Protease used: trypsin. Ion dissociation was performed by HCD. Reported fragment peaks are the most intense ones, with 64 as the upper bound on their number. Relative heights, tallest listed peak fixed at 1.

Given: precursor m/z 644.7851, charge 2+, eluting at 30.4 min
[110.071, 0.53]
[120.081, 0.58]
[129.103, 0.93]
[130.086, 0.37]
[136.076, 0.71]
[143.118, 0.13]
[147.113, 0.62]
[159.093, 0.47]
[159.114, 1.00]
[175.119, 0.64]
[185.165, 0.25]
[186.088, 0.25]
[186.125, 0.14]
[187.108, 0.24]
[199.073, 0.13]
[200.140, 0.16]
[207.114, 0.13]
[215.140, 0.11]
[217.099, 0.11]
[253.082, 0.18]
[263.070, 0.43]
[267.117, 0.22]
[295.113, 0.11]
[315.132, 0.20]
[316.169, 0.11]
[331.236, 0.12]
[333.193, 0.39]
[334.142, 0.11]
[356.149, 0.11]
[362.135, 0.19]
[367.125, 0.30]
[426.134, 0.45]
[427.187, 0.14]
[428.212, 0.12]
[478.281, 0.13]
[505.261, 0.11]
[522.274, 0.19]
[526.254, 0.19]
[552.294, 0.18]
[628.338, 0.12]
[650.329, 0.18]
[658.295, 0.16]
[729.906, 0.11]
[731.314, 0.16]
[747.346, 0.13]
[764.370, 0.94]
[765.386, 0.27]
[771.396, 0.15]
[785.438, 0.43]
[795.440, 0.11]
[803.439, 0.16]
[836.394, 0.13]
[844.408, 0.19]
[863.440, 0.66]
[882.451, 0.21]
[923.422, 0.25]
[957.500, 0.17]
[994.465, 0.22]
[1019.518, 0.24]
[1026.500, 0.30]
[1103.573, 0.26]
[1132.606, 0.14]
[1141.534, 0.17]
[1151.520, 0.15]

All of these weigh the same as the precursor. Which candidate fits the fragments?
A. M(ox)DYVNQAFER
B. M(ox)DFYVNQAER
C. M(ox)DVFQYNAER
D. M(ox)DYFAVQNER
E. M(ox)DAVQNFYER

A, namely M(ox)DYVNQAFER.

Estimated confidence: confident, 99%
Peak assignments: {"y6": 764.370, "immonium Y": 136.076, "y7": 863.440, "y1": 175.119, "immonium F": 120.081, "b3": 426.134, "b2": 263.070, "y8": 1026.500, "b3-CH4SO": 362.135, "y4": 522.274, "y5": 650.329, "y9": 1141.534, "y6-NH3": 747.346, "b2-CH4SO": 199.073}